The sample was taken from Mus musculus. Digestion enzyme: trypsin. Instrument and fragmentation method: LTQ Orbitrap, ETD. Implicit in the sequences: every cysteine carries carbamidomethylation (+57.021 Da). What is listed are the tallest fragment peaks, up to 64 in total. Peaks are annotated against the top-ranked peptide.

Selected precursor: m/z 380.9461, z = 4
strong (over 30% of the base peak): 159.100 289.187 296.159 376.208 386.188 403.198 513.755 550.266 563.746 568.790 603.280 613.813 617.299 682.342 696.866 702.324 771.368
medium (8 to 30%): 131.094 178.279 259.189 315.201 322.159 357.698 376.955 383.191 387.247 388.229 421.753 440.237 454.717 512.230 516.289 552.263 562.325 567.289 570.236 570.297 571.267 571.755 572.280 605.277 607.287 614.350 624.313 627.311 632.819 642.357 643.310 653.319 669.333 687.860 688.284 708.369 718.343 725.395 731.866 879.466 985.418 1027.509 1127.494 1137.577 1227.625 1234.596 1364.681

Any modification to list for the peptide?
Yes, namely oxidation on M9.

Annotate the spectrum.
159.100: z_1+, 296.159: z_2+, 383.191: z_3+, 643.310: z_5+, 322.159: z_5++, 771.368: z_6+, 386.188: z_6++, 454.717: z_7++, 512.230: z_8++, 617.299: z_10++, 289.187: c_3+, 614.350: c_6+, 376.208: c_7++, 879.466: c_8+, 440.237: c_8++, 513.755: c_9++, 570.297: c_10++, 613.813: c_11++, 682.342: c_12++, 1234.596: z_10+H+

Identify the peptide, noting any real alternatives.
TVALPDHQM[Oxidation]LSHR
ID confidence: 99%